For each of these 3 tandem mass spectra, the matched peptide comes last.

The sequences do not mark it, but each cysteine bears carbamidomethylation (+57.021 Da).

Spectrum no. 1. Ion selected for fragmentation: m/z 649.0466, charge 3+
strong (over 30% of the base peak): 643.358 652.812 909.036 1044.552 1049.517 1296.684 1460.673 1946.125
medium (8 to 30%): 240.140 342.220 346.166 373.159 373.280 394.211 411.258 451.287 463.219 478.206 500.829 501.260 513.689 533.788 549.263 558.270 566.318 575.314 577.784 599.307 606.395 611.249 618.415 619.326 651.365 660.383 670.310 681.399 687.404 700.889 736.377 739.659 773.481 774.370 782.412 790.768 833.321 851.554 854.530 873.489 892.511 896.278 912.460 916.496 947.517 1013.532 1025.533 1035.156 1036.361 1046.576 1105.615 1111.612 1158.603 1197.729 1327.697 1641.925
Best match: KAFDICPLVKIDTALIK 99%
Chemical formula: C90H153N21O24S | Mass error: +3.2 ppm
Assigned peaks:
373.280: y3
451.287: y8^2+
500.829: y9^2+
575.314: b5
643.358: b11^2+
660.383: y6
700.889: b12^2+
773.481: y7
873.489: y15^2+
1044.552: b9

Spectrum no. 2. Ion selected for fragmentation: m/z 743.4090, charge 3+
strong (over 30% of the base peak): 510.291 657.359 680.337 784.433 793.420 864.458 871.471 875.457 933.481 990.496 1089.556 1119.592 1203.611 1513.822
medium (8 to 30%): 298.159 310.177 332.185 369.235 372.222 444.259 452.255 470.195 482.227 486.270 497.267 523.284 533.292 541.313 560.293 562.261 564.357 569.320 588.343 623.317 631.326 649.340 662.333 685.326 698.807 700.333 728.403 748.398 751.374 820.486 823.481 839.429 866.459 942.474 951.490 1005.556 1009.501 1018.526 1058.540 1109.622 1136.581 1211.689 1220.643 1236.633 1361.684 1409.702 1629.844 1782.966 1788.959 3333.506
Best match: GTIPAKFPPVTTFSGYLLYR 90%
Chemical formula: C108H162N24O27 | Mass error: +0.5 ppm
Assigned peaks:
444.259: int PAKF
541.313: int PAKFP
560.293: y9^2+
564.357: y4
748.398: y13-H2O^2+
784.433: y6
871.471: y7
1018.526: y8
1109.622: b11
1119.592: y9
1203.611: y10-NH3
1220.643: y10
1513.822: y13
1788.959: y15
Probable co-eluting peptide: GTHVDLGLASANVDFAFSLYK (3+), giving y2 310.177, y4 510.291, b6 623.317, y5 657.359, b7 680.337, y6 728.403, b8 793.420, b9 864.458, b10 951.490, y8 990.496, y9 1089.556

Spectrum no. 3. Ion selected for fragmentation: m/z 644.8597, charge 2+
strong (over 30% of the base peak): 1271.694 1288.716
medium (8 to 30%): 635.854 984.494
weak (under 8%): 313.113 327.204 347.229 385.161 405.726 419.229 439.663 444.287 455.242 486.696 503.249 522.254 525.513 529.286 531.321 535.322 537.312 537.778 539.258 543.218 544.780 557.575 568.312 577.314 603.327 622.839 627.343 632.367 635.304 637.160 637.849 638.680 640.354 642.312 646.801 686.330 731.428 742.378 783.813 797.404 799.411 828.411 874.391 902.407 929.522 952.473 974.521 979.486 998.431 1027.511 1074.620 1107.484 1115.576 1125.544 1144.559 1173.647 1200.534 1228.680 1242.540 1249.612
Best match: QSVDKVTSPTKV 90%
Chemical formula: C55H97N15O20 | Mass error: +1.1 ppm
Assigned peaks:
347.229: y3
444.287: y4
531.321: y5
537.312: y10^2+
577.314: b11-H2O^2+
632.367: y6
635.854: precursor-H2O^2+
731.428: y7
828.411: b8-NH3
1288.716: precursor

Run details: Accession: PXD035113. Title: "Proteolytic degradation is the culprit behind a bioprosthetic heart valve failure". Derived from Homo sapiens. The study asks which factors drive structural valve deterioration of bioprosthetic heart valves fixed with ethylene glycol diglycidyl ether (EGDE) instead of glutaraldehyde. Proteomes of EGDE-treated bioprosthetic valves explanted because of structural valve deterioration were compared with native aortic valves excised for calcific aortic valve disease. Proteins were subjected to digestion with trypsin. The spectra were recorded on maXis.